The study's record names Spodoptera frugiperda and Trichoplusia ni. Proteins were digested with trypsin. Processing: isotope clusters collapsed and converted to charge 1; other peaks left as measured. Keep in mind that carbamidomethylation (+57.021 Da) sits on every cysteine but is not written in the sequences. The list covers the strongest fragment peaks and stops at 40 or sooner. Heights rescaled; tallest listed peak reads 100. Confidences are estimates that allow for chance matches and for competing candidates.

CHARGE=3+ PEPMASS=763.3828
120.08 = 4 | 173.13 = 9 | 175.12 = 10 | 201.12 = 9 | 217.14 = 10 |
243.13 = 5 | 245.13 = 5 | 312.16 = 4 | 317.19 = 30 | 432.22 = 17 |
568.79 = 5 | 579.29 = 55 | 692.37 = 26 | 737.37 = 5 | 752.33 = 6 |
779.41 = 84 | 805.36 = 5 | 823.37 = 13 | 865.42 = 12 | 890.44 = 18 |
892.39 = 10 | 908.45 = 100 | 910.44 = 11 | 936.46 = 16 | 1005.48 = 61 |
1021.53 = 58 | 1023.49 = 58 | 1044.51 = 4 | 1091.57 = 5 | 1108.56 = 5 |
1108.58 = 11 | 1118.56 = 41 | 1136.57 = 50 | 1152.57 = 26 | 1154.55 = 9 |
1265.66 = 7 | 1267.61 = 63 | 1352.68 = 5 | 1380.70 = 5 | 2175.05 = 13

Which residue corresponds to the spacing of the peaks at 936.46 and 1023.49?
The peaks are 87.03 apart, matching serine (S) with residue mass 87.03.

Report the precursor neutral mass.
First m/z − 1.00728, then × 3: 2287.127 Da.

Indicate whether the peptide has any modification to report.
No, nothing to report.

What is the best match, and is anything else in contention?
ISGQVDHQASLMIESLFDAAR 0.99

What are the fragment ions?
m/z 175.12: y1
m/z 317.19: y3
m/z 432.22: y4
m/z 579.29: y5
m/z 692.37: y6
m/z 779.41: y7
m/z 908.45: y8
m/z 1021.53: y9
m/z 1152.57: y10
m/z 1265.66: y11
m/z 1352.68: y12
m/z 1044.51: y19++
m/z 2175.05: y20
m/z 201.12: b2
m/z 737.37: b7
m/z 865.42: b8
m/z 936.46: b9
m/z 1023.49: b10
m/z 1136.57: b11
m/z 568.79: b11++
m/z 1267.61: b12
m/z 1380.70: b13
m/z 890.44: y8-H2O
m/z 1005.48: b10-H2O
m/z 1118.56: b11-H2O
m/z 173.13: a2
m/z 1108.58: a11
m/z 217.14: int(LM-CO)
m/z 243.13: int(IE)
m/z 245.13: int(LM)
m/z 120.08: immonium F

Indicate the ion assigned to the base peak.
The ion observed at m/z 908.45 is y8. It represents the last 8 residues (ESLFDAAR), charge 1+.

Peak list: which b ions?
b2, b7, b8, b9, b10, b11, b12 and b13.

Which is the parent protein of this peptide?
Maternal protein tudor-like isoform X1 (LOC113498000, A0A7E5VZE7, Trichoplusia ni), residues 27 to 47.

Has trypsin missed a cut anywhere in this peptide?
None present.